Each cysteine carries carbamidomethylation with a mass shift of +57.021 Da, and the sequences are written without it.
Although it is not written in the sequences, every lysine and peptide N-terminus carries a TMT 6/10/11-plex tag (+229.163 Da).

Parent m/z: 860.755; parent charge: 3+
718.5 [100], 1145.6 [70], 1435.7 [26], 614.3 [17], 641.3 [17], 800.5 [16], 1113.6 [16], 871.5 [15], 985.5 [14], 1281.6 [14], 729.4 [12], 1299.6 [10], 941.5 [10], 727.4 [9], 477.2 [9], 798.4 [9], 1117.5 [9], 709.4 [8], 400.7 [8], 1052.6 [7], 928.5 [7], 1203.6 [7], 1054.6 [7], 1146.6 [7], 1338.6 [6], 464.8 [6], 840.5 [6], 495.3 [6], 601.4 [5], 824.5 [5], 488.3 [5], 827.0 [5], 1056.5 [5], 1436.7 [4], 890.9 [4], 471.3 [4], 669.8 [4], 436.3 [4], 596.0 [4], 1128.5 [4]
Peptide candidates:
* EELQAAGGCPGPAGDTLLHCAAR [confident, 99%]
Modified residues: only the fixed ones; Calculated monoisotopic mass: 2579.2423 Da; Bond coverage: 18 of 22; Protein match: Ankyrin repeat domain-containing protein 16 (ANKRD16, Q6P6B7); Location: 24-46; Organism: Homo sapiens; Residues whose order the peaks leave open: E1-E2, P12-A13, C20-A22
Explained peaks: 400.7 is b5++; 436.3 is b6++; 464.8 is b7++; 477.2 is y4; 488.3 is b2; 601.4 is b3; 614.3 is y5; 641.3 is y12++ or b11-H2O++; 669.8 is y13++; 709.4 is y6-H2O or y14-H2O++; 718.5 is y14++; 727.4 is y6; 729.4 is b4; 798.4 is y15++; 800.5 is b5; 827.0 is y16++; 840.5 is y7; 871.5 is b6; 890.9 is y18++; 928.5 is b7; 941.5 is y8; 985.5 is b8; 1052.6 is b19++; 1056.5 is y9; 1113.6 is y10; 1117.5 is a9; 1128.5 is b9-NH3; 1145.6 is b9; 1146.6 is b9 isotope; 1203.6 is b22++; 1281.6 is y12; 1299.6 is b11; 1338.6 is y13; 1435.7 is y14; 1436.7 is y14 isotope

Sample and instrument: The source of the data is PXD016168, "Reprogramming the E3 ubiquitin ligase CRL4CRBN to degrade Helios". The analysed material came from Homo sapiens. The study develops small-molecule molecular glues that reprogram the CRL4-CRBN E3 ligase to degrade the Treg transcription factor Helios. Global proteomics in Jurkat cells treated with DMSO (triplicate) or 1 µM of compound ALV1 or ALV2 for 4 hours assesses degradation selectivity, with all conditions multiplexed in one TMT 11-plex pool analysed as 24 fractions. Recorded for this sample: run type: fraction series; strain: Jurkat; material: cells; health: T-cell acute lymphoblastic leukemia cell line; time: 4 hours; tmt channels: vehicle (DMSO) x3, ALV1 1 µM, ALV2 1 µM; fraction: 3. The protein sample was treated with trypsin for digestion. MS2 spectra: CID, acquired on Orbitrap Fusion Lumos. The fragment scans are low resolution (about ±0.5 m/z).